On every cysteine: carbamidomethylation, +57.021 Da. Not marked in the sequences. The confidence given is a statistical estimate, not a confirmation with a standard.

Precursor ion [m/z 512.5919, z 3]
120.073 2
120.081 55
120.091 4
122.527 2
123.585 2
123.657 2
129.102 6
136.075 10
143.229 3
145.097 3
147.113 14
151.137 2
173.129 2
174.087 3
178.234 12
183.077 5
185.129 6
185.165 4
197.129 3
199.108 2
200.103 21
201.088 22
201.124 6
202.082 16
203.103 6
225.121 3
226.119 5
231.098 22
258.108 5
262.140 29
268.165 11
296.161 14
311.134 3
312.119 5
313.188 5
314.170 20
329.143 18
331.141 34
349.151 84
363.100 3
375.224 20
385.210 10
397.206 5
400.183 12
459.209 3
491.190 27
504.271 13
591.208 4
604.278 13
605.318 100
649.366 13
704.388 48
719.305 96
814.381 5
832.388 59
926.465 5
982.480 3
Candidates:
1. KSCDIDLVTEIDK (prob. 99%)
Molecular formula: C64H110N16O25S
Error: -0.7 ppm
Cleavages seen: 9 of 12
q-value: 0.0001
Residues whose order the peaks leave open: K1-D4
Fragment matches:
129.10  y1-18
147.11  y1
173.13  int VT-28
199.11  b2-17
201.12  int VT
203.10  int TE-28
231.10  int TE
262.14  y2
363.10  int SCD
375.22  y3
459.21  int TEID
491.19  b4
504.27  y4
604.28  b5
605.32  y5
704.39  y6
719.31  b6
814.38  b7-18
832.39  b7

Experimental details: The study's record names Spodoptera frugiperda and Trichoplusia ni. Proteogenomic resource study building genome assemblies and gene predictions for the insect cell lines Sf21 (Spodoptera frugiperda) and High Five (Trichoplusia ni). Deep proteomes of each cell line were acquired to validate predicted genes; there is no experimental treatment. Experimental condition: strain: High Five; material: cells; extract: tryptic peptides, high pH reversed-phase prefractionated; method: MaxQuant Andromeda peak list, HCD FTMS. Proteolysis: trypsin. Fragment peaks have been charge-reduced to 1+ wherever their charge could be determined.